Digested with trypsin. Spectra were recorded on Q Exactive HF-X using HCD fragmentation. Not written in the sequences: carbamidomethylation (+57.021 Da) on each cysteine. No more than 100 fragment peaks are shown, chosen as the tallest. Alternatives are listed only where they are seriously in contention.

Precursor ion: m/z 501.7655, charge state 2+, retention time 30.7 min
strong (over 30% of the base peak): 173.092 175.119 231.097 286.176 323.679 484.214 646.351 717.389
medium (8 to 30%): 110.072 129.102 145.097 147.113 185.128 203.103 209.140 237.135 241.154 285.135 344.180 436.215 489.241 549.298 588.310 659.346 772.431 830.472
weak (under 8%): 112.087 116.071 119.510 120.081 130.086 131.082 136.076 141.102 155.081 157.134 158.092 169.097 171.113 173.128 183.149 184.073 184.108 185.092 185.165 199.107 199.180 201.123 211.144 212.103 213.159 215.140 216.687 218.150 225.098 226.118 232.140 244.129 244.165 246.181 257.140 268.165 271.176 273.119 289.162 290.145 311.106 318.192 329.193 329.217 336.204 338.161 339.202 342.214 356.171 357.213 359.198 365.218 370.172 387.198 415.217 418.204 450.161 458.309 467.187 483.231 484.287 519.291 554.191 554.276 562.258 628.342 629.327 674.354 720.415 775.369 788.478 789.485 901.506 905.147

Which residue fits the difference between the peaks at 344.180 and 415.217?
A residue mass of 71.037, that of alanine (A), matches the observed gap of 71.037.

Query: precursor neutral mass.
1001.516 Da, obtained as 2 × (m/z − 1.00728).

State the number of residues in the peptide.
Number of residues: 10.

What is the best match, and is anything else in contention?
TELAVAEGGR (0.99)

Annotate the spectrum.
  112.087 Imm-R-NH3
  158.092 y1-NH3
  175.119 y1
  203.103 a2
  231.097 b2
  232.140 y2
  289.162 y3
  344.180 b3
  415.217 b4
  418.204 y4
  489.241 y5
  588.310 y6
  659.346 y7
  772.431 y8

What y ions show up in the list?
y1, y2, y3, y4, y5, y6, y7 and y8.